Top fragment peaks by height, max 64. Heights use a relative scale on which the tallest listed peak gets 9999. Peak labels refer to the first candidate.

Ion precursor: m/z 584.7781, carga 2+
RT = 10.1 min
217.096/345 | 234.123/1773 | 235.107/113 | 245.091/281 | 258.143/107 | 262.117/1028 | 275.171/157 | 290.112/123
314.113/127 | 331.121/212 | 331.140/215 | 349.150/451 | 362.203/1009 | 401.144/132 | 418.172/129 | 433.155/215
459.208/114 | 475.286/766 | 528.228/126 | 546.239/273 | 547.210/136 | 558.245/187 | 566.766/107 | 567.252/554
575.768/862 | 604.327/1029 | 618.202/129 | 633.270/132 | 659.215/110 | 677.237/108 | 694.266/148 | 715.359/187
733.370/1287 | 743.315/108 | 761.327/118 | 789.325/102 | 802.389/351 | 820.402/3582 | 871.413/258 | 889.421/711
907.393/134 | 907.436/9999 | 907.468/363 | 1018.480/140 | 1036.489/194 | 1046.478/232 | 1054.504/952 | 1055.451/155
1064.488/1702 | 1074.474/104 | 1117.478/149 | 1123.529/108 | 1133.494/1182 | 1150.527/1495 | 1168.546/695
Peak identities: int FS-H2O at 217.10; a2 at 234.12; int FS at 235.11; b2-NH3 at 245.09; y2-NH3 at 258.14; b2 at 262.12; y2 at 275.17; b3-H2O at 331.14; b3 at 349.15; y3 at 362.20; b4-H2O at 418.17; int SSEE at 433.16; int SEEL at 459.21; y4 at 475.29; b5-H2O at 547.21; parent-H2O²⁺ at 575.77; y5 at 604.33; b6-NH3 at 677.24; b6 at 694.27; y6-H2O at 715.36; y6 at 733.37; y7-H2O at 802.39; y7 at 820.40; y8-H2O at 889.42; y8 at 907.44; y9-H2O at 1036.49; y9 at 1054.50; parent at 1168.55
Ranked matches:
1. NFSSEELSQK, 99%
Formula: C49H77N13O20
Monoisotopic mass: 1167.5408 Da
Precursor error: +0.7 ppm
Explained intensity: 76%
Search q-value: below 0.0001
Protein: Metal resistance protein YCF1 (YCF1, P39109)
Location: 249-258
Measured neutral mass: 1167.542 Da
Residues the ladder does not order: Q9-K10

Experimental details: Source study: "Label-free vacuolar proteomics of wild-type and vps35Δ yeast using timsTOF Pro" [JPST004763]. The sample was prepared from Saccharomyces cerevisiae. Vacuoles were isolated from wild-type and vps35 deletion Saccharomyces cerevisiae grown to stationary phase and analysed by label-free proteomics. The aim was to identify retromer cargoes that accumulate in vacuoles when the retromer subunit Vps35 is missing. Protease: trypsin. MS/MS acquired on timsTOF Pro.